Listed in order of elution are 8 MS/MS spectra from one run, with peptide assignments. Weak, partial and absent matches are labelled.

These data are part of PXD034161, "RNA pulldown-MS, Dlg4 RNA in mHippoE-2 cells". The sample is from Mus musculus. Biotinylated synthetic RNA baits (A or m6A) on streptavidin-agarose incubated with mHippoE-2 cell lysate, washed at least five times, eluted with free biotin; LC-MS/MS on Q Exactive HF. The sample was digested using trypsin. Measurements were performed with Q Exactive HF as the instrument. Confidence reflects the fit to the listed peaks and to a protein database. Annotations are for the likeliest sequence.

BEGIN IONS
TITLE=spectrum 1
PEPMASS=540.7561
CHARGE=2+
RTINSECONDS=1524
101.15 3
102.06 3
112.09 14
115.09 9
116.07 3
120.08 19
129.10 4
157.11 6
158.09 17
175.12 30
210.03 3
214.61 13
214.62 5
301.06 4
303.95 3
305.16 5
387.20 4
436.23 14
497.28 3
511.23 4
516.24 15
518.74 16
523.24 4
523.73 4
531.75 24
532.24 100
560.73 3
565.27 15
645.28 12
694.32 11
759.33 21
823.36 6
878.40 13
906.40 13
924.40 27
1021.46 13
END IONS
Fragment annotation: 175.12 [y1], 436.23 [y3], 565.27 [y4], 694.32 [y5], 823.36 [y6], 924.40 [y7], 387.20 [b3], 516.24 [b4], 645.28 [b5], 759.33 [b6], 906.40 [b7], 157.11 [y1-H2O], 158.09 [y1-NH3], 305.16 [y2-NH3], 878.40 [a7], 531.75 [precursor-H2O++], 532.24 [precursor-NH3++], 102.06 [Imm-E], 112.09 [Imm-R-NH3], 120.08 [Imm-F]
Candidate peptides: {"RTEEENFR": "99%"}
PTMs: none
Order taken from the database: none

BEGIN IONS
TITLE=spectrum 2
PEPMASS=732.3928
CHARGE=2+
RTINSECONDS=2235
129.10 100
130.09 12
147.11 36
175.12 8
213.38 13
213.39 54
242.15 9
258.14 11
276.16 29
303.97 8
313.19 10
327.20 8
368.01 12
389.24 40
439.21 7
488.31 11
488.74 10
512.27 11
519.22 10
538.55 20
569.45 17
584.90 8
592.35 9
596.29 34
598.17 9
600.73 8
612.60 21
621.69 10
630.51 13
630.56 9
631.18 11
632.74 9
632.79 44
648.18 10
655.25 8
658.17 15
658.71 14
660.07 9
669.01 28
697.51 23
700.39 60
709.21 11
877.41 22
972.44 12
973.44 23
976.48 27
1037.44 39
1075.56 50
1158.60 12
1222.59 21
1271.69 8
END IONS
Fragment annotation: 147.11 [y1], 276.16 [y2], 389.24 [y3], 488.31 [y4], 1222.59 [y12], 877.41 [b9], 439.21 [b9++], 976.48 [b10], 488.74 [b10++], 1075.56 [b11], 129.10 [y1-H2O], 130.09 [y1-NH3], 258.14 [y2-H2O], 1158.60 [y12-CH4SO], 1271.69 [y13-CH4SO], 700.39 [precursor-CH4SO++]
Candidate peptides: {"KIM[+15.9949]GGSGTEVVLEK": "90%"}
PTMs: oxidation on M3
Order taken from the database: K1-I2, M3-E9

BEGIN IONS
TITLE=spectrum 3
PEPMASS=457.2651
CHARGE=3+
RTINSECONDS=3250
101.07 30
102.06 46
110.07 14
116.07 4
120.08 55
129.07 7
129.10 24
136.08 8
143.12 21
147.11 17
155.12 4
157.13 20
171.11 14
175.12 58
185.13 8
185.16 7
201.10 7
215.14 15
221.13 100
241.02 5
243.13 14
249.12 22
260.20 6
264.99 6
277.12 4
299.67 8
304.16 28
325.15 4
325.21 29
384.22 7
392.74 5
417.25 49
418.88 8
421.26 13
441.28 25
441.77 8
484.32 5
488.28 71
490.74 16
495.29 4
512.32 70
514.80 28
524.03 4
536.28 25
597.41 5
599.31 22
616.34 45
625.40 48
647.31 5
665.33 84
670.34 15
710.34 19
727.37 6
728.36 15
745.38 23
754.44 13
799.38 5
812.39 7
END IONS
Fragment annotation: 175.12 [y1], 304.16 [y2], 417.25 [y3], 488.28 [y4], 616.34 [y5], 745.38 [y6], 512.32 [b5], 625.40 [b6], 754.44 [b7], 599.31 [y5-NH3], 299.67 [y5-H2O++], 727.37 [y6-H2O], 728.36 [y6-NH3], 495.29 [b5-NH3], 484.32 [a5], 597.41 [a6], 384.22 [internal LQAA], 101.07 [Imm-Q], 102.06 [Imm-E]
Candidate peptides: {"KLQAALEQALER": "99%"}
PTMs: none
Order taken from the database: K1-A5

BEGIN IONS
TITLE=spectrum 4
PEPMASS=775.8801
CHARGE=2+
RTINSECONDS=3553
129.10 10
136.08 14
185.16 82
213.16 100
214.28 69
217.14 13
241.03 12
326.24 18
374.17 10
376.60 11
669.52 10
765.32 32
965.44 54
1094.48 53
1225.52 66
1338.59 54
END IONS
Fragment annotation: 765.32 [y6], 965.44 [y8], 1094.48 [y9], 1225.52 [y10], 1338.59 [y11], 213.16 [b2], 326.24 [b3], 129.10 [y1-H2O], 185.16 [a2], 374.17 [internal LME]
Candidate peptides: {"VILMESLC[+57.0215]QQSDK": "90%"}
PTMs: carbamidomethylation on C8
Order taken from the database: V1-I2, S6-L7, C8-K13

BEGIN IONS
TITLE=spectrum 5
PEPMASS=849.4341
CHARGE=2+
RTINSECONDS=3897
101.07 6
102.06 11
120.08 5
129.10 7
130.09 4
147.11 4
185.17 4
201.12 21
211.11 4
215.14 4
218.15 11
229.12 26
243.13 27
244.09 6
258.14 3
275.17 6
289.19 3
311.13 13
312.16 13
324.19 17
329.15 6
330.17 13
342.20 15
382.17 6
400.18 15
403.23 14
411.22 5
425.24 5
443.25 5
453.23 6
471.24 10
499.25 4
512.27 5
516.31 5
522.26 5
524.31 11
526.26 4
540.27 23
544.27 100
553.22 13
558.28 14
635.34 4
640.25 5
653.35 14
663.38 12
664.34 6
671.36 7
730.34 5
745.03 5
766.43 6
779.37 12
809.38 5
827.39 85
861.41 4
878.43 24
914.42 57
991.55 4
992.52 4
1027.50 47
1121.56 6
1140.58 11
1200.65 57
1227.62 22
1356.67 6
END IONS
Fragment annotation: 147.11 [y1], 275.17 [y2], 544.27 [y5], 730.34 [y7], 827.39 [y8], 914.42 [y9], 1027.50 [y10], 1140.58 [y11], 1227.62 [y12], 1356.67 [y13], 229.12 [b2], 342.20 [b3], 471.24 [b4], 558.28 [b5], 671.36 [b6], 129.10 [y1-H2O], 130.09 [y1-NH3], 258.14 [y2-NH3], 526.26 [y5-H2O], 809.38 [y8-H2O], 211.11 [b2-H2O], 324.19 [b3-H2O], 453.23 [b4-H2O], 540.27 [b5-H2O], 653.35 [b6-H2O], 766.43 [b7-H2O], 102.06 [a1], 201.12 [a2], 443.25 [a4], 215.14 [internal LE-CO], 243.13 [internal LE], 244.09 [internal DQ], 312.16 [internal LES-H2O], 330.17 [internal LES], 553.22 [internal PGEPGD], 101.07 [Imm-Q]
Candidate peptides: {"EVLESILSPGEPGDQK": "99%"}
PTMs: none
Order taken from the database: E1-V2, G10-E11, P12-D14
Probable second peptide in the scan: EAQAVPATLQELEATK, 2+, precursor 849.95. Ions: 329.15 [b3], 400.18 [b4], 499.25 [b5], 1200.65 [y11]

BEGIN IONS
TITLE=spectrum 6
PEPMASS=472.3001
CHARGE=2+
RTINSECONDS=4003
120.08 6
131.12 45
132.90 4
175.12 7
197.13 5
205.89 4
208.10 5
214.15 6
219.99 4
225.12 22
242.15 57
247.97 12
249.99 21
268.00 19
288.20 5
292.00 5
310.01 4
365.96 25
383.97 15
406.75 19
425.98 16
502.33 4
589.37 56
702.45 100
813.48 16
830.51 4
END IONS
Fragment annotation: 175.12 [y1], 288.20 [y2], 502.33 [y4], 589.37 [y5], 702.45 [y6], 830.51 [y7], 242.15 [b2], 813.48 [y7-NH3], 406.75 [y7-H2O++], 225.12 [b2-NH3], 214.15 [a2]
Candidate peptides: {"LQISTLLR": "50%", "IQLSTLLR": "50%"}
I/L variants: identical fragment masses.

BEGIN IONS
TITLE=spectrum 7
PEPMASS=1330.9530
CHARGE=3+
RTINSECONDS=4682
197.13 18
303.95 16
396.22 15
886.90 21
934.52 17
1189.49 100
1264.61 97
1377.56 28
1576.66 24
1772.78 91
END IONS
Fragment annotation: 1189.49 [y10], 1377.56 [y12], 1576.66 [y14], 1772.78 [y16], 886.90 [y16++], 197.13 [b2], 1264.61 [b12], 396.22 [internal PVAQ]
Candidate peptides: {"VPAEPLDDLEGQPEQTGTLEVPVAQGMPEATEQDEDR": "60%", "other": "40%"}

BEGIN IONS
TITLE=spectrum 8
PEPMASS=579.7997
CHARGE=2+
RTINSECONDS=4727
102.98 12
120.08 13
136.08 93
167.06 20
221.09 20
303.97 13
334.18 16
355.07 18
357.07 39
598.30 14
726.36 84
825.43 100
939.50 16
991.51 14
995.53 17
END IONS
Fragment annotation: 598.30 [y4], 726.36 [y5], 825.43 [y6], 995.53 [y8], 221.09 [b2], 334.18 [b3], 120.08 [Imm-F], 136.08 [Imm-Y]
Candidate peptides: {"YGIVQEFFR": "99%"}
PTMs: none
Order taken from the database: E6-R9